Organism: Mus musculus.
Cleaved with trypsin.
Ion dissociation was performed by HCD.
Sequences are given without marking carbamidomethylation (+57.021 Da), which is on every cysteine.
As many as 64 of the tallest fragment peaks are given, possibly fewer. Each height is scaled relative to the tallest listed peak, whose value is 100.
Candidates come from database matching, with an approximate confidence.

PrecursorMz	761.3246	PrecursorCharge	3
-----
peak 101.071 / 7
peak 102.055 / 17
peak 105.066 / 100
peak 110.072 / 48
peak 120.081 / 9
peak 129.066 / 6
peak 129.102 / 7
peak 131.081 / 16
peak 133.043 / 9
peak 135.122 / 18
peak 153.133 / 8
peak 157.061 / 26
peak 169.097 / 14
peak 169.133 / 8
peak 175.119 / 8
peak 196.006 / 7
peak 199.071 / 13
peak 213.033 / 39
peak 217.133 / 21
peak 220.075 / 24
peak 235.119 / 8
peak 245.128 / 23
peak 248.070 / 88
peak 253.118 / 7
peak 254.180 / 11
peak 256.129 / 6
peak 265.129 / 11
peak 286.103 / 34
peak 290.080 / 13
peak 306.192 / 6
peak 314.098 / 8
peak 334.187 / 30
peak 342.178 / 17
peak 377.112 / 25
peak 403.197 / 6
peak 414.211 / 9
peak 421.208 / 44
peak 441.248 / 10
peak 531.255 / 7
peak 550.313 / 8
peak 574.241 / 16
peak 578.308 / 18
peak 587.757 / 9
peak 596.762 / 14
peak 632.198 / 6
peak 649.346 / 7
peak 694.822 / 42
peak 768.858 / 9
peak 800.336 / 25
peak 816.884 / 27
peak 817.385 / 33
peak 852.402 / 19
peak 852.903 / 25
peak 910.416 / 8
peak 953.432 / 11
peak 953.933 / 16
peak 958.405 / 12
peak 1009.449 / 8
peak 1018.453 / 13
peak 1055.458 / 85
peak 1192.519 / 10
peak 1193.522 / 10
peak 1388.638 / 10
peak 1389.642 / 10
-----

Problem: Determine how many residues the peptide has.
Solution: Number of residues: 20.

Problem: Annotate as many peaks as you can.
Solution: 153.133 y(1)+, 254.180 y(2)+, 414.211 y(3)+, 574.241 y(4)+, 800.336 y(6)+, 958.405 y(8)+, 1055.458 y(9)+, 1192.519 y(10)+, 596.762 y(10)++, 1388.638 y(12)+, 694.822 y(12)++, 816.884 y(14)++, 852.402 y(15)++, 953.432 y(17)++, 248.070 b(2)+, 377.112 b(3)+, 135.122 y(1)-H2O+, 587.757 y(10)-H2O++, 632.198 b(6)-H2O+, 220.075 a(2)+, 169.097 int AP, 217.133 int PF-CO, 235.119 int HP, 245.128 int PF, 256.129 int PGT, 290.080 int CE, 334.187 int PVH, 342.178 int PFP, 441.248 int PFPV, 578.308 int PFPVH, 102.055 imm(E), 110.072 imm(H), 120.081 imm(F), 133.043 imm(C(cam)), 817.385 y(14)++ isotope, 852.903 y(15)++ isotope, 953.933 y(17)++ isotope, 1193.522 y(10)+ isotope, 1389.642 y(12)+ isotope

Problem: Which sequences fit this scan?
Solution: SCESDAPFPVHPGTPECCTK(+6.02) (prob. 0.99)